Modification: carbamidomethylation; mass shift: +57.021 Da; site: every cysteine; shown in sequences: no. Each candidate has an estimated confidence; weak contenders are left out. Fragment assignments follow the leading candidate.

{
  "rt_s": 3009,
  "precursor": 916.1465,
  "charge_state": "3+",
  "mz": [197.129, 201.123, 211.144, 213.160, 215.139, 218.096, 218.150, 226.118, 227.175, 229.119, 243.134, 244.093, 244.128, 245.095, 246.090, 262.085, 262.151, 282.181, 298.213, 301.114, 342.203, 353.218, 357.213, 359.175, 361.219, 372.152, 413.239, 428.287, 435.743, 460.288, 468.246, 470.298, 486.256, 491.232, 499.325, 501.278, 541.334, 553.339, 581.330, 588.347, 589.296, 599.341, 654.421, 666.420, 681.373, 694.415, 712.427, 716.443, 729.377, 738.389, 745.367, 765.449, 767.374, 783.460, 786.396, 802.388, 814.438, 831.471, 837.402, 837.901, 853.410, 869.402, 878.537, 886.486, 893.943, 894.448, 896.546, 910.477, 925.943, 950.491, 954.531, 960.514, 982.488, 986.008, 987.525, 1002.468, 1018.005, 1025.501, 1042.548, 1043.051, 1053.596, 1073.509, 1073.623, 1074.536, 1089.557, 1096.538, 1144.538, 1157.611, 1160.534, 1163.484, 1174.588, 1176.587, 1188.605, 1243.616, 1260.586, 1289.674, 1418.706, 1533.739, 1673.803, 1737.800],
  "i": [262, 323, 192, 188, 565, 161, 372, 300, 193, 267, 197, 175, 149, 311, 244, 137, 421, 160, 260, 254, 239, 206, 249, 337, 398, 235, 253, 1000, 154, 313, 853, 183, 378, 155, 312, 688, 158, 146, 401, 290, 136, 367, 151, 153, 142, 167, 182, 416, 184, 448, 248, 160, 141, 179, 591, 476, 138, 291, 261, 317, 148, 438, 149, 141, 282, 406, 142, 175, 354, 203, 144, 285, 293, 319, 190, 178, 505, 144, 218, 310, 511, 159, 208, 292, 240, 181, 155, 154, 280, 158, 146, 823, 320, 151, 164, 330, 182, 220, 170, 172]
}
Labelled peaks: 262.151: y2; 361.219: y3; 460.288: y4; 588.347: y5; 716.443: y6; 831.471: y7; 960.514: y8; 1089.557: y9; 1176.587: y10; 1289.674: y11; 1418.706: y12; 1533.739: y13; 767.374: y13^2; 1737.800: y15; 869.402: y15^2; 925.943: y16^2; 982.488: y17^2; 1018.005: y18^2; 1074.536: y19^2; 1188.605: y21^2; 243.134: b2; 486.256: b4; 599.341: b5; 712.427: b6; 783.460: b7; 896.546: b8; 729.377: b13^2; 814.438: y7-NH3; 1673.803: y15-CH4SO; 837.402: y15-CH4SO^2; 893.943: y16-CH4SO^2; 950.491: y17-CH4SO^2; 986.008: y18-CH4SO^2; 1042.548: y19-CH4SO^2; 353.218: b3-H2O; 468.246: b4-H2O; 581.330: b5-H2O; 694.415: b6-H2O; 765.449: b7-H2O; 878.537: b8-H2O; 215.139: a2; 910.477: precursor-NH3^3; 201.123: internal-LS; 227.175: internal-II; 229.119: internal-DI; 244.128: internal-KD; 298.213: internal-IIA; 342.203: internal-DII; 357.213: internal-LKD; 413.239: internal-DIIA; 470.298: internal-LKDI; 837.901: y15-CH4SO^2 13C; 894.448: y16-CH4SO^2 13C; 1043.051: y19-CH4SO^2 13C
Ranking: {"ELKDIIAILGM[Oxidation]DELSEEDKQVVSR": 0.99}
Share of listed intensity explained: 58%
Bond coverage: 20 of 23
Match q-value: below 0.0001
From protein: ATP synthase subunit beta (atpD, B6EHG4)
Protein positions: 377-400
Species: Aliivibrio salmonicida
Precursor neutral mass: 2745.418 Da

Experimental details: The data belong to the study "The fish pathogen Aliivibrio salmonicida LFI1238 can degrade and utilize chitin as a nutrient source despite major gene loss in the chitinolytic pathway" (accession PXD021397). The sample material stems from Aliivibrio salmonicida LFI1238. Experimental condition: strain: LFI1238; medium: minimal medium with 1% beta-chitin as sole carbon source; time: mid-exponential phase. Peptides were produced with trypsin as the protease. Recorded with HCD fragmentation (instrument: Q Exactive).